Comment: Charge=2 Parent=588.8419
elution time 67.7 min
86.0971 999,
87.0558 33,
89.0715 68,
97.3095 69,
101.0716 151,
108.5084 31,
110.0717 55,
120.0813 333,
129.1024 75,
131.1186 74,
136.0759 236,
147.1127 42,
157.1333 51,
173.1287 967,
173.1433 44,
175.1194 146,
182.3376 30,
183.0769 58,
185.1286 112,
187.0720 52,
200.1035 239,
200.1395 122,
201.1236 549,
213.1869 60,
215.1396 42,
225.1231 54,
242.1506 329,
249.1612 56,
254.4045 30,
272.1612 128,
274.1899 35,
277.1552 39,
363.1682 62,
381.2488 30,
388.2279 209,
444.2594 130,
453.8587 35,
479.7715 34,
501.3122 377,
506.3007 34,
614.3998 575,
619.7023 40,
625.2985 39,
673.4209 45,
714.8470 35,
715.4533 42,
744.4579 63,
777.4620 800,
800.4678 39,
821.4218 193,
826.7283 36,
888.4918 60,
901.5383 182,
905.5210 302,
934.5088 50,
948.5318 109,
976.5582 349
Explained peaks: y1 +R = 175.12, y2 +V = 274.19, y3 +N = 388.23, y4 +I = 501.31, y5 +L = 614.40, y6 +Y = 777.46, y7 +Q = 905.52, y8 +A = 976.56, b2 +SL = 201.12, b3 +A = 272.16, y7-NH3 = 888.49, a2 = 173.13, int. LA-CO = 157.13, int. LA = 185.13, int. AQ = 200.10, int. YL-CO = 249.16, int. YL = 277.16, int. AQY = 363.17, Imm-L/I = 86.10, Imm-N = 87.06, Imm-Q = 101.07, Imm-Y = 136.08
Assignment: SLAQYLINVR [0.99]
Modifications: none; Theoretical neutral mass: 1175.6663 Da; Protein match: Poly(rC)-binding protein 2 (PCBP2, Q15366); Protein positions: 345-354; Organism: Homo sapiens; Observed mass: 1175.669 Da

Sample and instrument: The sample was taken from Homo sapiens. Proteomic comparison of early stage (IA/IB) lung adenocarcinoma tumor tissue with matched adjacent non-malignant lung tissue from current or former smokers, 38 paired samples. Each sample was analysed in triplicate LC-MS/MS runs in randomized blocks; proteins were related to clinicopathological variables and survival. Recorded for this sample: material: lung tissue; clinical group: lung adenocarcinoma tumor; method: nanoLC-MS/MS, Q Exactive Plus, data-dependent, label-free. Peptide fragmentation: HCD.